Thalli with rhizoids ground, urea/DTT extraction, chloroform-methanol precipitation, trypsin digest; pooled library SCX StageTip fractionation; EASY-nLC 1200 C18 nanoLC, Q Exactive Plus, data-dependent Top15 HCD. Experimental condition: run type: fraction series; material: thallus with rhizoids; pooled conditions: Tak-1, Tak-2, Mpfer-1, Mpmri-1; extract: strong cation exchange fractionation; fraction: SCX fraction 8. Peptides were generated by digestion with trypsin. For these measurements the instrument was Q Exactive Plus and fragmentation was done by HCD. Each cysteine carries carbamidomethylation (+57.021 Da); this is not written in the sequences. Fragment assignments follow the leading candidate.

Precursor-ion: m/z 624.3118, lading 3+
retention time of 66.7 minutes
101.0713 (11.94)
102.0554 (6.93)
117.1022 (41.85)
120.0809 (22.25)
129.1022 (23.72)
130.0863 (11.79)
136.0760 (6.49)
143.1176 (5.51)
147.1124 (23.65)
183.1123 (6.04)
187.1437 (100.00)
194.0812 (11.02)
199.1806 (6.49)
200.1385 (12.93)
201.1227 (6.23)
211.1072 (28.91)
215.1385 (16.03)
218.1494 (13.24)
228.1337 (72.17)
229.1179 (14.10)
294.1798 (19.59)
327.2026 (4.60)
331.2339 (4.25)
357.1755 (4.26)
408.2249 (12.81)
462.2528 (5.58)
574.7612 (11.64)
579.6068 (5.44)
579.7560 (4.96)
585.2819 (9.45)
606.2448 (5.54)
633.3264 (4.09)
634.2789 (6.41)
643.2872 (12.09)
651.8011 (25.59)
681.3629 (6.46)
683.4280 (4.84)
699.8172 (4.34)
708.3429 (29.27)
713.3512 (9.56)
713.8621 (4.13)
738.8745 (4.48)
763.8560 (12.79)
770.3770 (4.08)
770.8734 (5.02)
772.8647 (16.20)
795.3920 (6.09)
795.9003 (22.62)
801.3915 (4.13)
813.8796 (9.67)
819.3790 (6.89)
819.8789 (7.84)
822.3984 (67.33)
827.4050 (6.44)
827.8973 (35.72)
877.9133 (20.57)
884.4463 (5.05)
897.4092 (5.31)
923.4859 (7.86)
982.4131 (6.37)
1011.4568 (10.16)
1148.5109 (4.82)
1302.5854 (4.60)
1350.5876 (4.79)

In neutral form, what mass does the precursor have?
Neutral mass = 3 × (m/z − 1.00728) = 1869.914 Da.

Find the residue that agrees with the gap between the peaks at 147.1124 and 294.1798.
The distance between the peaks is 147.0674, which fits the residue mass of phenylalanine (F), 147.0684.

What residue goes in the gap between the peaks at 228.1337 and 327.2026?
The residue mass of valine (V) is 99.0684, which matches the gap of 99.0689.

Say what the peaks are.
147.1124 (y1+), 294.1798 (y2+), 408.2249 (y3+), 897.4092 (y7+), 1011.4568 (y8+), 1148.5109 (y9+), 574.7612 (y9++), 1302.5854 (y11+), 651.8011 (y11++), 708.3429 (y12++), 772.8647 (y13++), 822.3984 (y14++), 228.1337 (b2+), 327.2026 (b3+), 129.1022 (y1-H2O+), 130.0863 (y1-NH3+), 643.2872 (y11-NH3++), 763.8560 (y13-H2O++), 813.8796 (y14-NH3++), 877.9133 (y15-NH3++), 211.1072 (b2-NH3+), 200.1385 (a2+), 201.1227 (internal-VE-CO), 229.1179 (internal-VE), 357.1755 (internal-QVE), 101.0713 (imm Q), 102.0554 (imm E), 120.0809 (imm F)

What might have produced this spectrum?
1) VQVELGPHNNNNFNFK, 0.99

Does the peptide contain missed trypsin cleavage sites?
It has none.

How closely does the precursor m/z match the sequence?
Expected m/z 624.3113; deviation +0.7 ppm.

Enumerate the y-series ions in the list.
y1, y2, y3, y7, y8, y9, y11, y12, y13 and y14.